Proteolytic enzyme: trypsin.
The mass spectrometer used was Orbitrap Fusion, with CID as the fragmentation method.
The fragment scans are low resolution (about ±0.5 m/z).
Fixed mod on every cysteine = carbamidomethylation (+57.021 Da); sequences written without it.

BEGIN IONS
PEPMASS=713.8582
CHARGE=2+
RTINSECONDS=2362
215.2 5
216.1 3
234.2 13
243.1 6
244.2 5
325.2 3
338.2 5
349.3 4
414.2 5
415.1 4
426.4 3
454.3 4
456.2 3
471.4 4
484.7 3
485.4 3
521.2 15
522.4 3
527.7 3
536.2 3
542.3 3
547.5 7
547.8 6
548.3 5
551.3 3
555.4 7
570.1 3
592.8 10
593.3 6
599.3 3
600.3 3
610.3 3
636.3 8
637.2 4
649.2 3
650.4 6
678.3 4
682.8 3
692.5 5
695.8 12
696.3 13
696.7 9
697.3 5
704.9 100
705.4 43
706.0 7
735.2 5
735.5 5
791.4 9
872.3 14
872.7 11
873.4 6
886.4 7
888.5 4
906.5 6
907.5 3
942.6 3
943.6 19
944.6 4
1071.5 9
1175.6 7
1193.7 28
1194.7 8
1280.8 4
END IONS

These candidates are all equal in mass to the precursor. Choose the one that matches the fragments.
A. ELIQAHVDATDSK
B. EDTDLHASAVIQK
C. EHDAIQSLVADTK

A; ELIQAHVDATDSK.

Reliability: 99%
Labelled peaks: 215.2: a2, 234.2: y2, 243.1: b2, 338.2: b3-H2O, 349.3: y3, 456.2: a4, 521.2: y5, 522.4: y5 iso1, 555.4: b5, 592.8: y11(2+), 636.3: y6, 637.2: y6 iso1, 692.5: b6, 704.9: precursor-H2O(2+), 735.5: y7, 791.4: b7, 872.3: y8, 888.5: b8-H2O, 906.5: b8, 907.5: b8 iso1, 943.6: y9, 944.6: y9 iso1, 1071.5: y10, 1175.6: b11-H2O, 1193.7: b11, 1194.7: b11 iso1